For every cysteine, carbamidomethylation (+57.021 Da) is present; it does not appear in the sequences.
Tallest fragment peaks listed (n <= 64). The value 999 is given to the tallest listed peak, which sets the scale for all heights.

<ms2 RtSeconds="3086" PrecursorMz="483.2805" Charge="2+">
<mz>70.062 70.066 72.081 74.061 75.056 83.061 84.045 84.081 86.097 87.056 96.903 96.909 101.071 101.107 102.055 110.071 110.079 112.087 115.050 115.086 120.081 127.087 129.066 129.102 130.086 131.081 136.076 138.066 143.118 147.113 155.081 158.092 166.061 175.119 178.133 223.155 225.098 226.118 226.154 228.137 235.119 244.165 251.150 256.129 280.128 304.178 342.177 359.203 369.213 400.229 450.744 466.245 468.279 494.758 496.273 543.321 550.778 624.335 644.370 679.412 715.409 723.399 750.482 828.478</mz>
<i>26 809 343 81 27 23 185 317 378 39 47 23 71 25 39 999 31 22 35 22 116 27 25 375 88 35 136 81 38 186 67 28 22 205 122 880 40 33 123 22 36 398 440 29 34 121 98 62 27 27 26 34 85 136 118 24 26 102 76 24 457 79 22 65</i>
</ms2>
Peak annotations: y1 (175.119) | y3 (359.203) | y5 (543.321) | y6 (644.370) | y7 (715.409) | b2 (251.150) | b6++ (304.178) | y1-NH3 (158.092) | y3-NH3 (342.177) | y4-NH3++ (228.137) | a2 (223.155) | internal AIPS (369.213) | imm(P) (70.066) | imm(T) (74.061) | imm(L/I) (86.097) | imm(H) (110.071) | imm(R-NH3) (112.087)
Candidate: HIATAIPSR
Confidence: 0.99
Modified residues: none; Formula: C42H72N14O12; Precursor mass error: +1.1 ppm; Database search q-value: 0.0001; Residues whose order the peaks leave open: H1-I2, A5-I6, P7-S8

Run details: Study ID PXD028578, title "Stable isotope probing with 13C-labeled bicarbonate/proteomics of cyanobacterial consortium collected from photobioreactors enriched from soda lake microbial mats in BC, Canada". Recorded for this sample: organism: cyanobacterial consortium (Candidatus Phormidium alkaliphilum with heterotrophic bacteria); material: cell pellet; treatment: 13C-bicarbonate (2% 13C); setting: stirred photobioreactor, 16:8 h light:dark. Digestion enzyme: trypsin. How were the spectra acquired? On Q Exactive, using HCD.